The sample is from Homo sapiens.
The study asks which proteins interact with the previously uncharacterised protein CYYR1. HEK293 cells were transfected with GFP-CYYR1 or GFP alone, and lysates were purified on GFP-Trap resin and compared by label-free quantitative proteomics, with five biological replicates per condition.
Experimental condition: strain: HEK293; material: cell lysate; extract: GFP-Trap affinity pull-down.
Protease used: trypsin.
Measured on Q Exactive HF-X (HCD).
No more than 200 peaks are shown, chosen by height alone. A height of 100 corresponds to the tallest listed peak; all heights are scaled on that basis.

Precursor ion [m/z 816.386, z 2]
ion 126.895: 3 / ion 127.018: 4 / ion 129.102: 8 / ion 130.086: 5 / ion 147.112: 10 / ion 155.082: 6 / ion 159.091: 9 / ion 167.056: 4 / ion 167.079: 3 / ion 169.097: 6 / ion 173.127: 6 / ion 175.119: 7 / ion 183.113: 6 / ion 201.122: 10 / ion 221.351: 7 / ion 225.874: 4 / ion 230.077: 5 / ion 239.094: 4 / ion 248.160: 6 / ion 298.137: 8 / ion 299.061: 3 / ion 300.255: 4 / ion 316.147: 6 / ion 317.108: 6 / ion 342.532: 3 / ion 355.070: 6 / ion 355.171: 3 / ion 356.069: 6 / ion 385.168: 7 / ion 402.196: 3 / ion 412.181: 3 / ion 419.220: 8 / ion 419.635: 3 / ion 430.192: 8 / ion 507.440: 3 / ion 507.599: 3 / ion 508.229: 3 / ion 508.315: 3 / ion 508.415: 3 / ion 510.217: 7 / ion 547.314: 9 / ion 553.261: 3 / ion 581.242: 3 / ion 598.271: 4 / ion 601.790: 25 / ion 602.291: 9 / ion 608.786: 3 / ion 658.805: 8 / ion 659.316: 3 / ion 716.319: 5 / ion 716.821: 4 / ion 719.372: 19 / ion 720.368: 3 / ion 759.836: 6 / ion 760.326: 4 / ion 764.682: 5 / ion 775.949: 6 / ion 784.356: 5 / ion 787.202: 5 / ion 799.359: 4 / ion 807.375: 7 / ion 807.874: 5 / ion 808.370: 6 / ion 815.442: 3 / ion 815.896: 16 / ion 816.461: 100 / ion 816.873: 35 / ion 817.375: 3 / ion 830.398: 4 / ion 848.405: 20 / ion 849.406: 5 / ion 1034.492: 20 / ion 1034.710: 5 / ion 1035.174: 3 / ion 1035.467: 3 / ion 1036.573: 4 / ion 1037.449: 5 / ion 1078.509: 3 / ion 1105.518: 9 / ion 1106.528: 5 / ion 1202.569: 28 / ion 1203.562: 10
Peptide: LSDNPAWEGDKGNTK
Match confidence: 0.99
Monoisotopic mass: 1630.7587 Da | Share of listed intensity explained: 54% | Backbone bonds with an ion: 12 of 14 | From protein: Replication termination factor 2 (RTF2, Q9BY42) | Protein positions: 93-107 | Species: Homo sapiens | Order taken from the database: G9-D10, G12-N13
Peaks accounted for: 129.10 y1-H2O, 130.09 y1-NH3, 147.11 y1, 159.09 immonium W, 169.10 internal PA, 173.13 a2, 183.11 b2-H2O, 201.12 b2, 230.08 internal DN, 248.16 y2, 298.14 b3-H2O, 316.15 b3, 317.11 internal SDN, 355.17 internal PAW, 402.20 y4-NH3, 412.18 b4-H2O, 419.22 y4, 430.19 b4, 510.22 b5-NH3, 547.31 y5, 553.26 y10++, 581.24 b6-NH3, 598.27 b6, 601.79 y11++, 602.29 y11++ isotope, 658.81 y12++, 716.32 y13++, 716.82 y13++ isotope, 719.37 y7, 720.37 y7 isotope, 759.84 y14++, 784.36 b7, 807.38 p-H2O++, 807.87 p-H2O++ isotope, 808.37 p-H2O++ 2nd isotope, 830.40 y8-H2O, 848.41 y8, 849.41 y8 isotope, 1034.49 y9, 1105.52 y10, 1106.53 y10 isotope, 1202.57 y11, 1203.56 y11 isotope